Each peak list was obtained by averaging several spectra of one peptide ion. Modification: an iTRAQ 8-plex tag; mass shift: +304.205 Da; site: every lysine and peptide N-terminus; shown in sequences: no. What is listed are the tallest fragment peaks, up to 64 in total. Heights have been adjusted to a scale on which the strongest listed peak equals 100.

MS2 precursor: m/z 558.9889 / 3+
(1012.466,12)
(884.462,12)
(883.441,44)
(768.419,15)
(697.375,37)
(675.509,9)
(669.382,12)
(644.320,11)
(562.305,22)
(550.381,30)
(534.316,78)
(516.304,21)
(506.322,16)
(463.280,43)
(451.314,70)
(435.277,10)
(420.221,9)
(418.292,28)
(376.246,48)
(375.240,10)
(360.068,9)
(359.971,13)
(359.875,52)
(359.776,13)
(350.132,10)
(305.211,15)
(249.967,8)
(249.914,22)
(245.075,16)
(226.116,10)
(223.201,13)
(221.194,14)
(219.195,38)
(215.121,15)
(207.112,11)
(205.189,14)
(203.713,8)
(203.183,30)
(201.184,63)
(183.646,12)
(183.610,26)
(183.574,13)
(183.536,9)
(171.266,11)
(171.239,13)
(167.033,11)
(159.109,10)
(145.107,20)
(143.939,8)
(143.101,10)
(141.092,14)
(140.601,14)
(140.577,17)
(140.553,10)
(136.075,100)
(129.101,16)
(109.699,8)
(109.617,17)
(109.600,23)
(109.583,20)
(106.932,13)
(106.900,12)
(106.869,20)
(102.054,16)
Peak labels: y_1+ +K (451.314), y_2+ +V (550.381), b_1+ +A (376.246), b_2+ +S (463.280), b_3+ +A (534.316), b_4+ +Y (697.375), b_5+ +A (768.419), b_6+ +D (883.441), b_7+ +E (1012.466), y_7-H2O++ (562.305), b_3-H2O+ (516.304), a_2+ (435.277), a_3+ (506.322), a_4+ (669.382), int(DE) (245.075), int(YAD) (350.132), immonium E (102.054), immonium Y (136.075), tag ion (305.211)
Possible identities:
* ASAYADELVK (0.99)
Modifications: only the fixed ones | Calculated mass: 1673.9450 Da | Backbone bonds with an ion: 9 of 9 | Protein's organism: Arabidopsis thaliana

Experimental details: The sample analysed here came from Arabidopsis thaliana. Peptides were fragmented with HCD.